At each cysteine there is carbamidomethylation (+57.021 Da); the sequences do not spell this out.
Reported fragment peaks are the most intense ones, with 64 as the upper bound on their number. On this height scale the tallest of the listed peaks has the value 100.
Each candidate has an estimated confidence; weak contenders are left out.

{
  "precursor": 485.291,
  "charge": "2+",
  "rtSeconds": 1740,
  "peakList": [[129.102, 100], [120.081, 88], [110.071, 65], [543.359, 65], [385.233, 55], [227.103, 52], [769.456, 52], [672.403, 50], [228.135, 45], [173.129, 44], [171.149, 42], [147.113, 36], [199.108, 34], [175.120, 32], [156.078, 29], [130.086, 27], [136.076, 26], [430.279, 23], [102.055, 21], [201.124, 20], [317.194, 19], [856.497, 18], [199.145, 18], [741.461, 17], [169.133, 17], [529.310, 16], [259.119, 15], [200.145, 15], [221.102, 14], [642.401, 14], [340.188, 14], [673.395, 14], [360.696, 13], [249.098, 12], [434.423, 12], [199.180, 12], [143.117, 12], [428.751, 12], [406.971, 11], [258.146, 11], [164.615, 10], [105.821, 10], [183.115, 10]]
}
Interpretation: ISPEILAAR
Probability: 99%
PTMs: none
Formula: C43H76N12O13
Matched intensity: 36%
Bond coverage: 7 of 8
Neutral mass: 968.567 Da
Peak assignments: 102.055 = imm(E), 173.129 = a2, 175.120 = y1, 183.115 = b2-18, 201.124 = b2, 317.194 = y3, 340.188 = int. PEI, 385.233 = y7(2+), 428.751 = y8(2+), 430.279 = y4, 543.359 = y5, 672.403 = y6, 769.456 = y7, 856.497 = y8

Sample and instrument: Sample details: organism: Plasmodium falciparum. Digestion was done with trypsin. MS2 fragmentation method: HCD.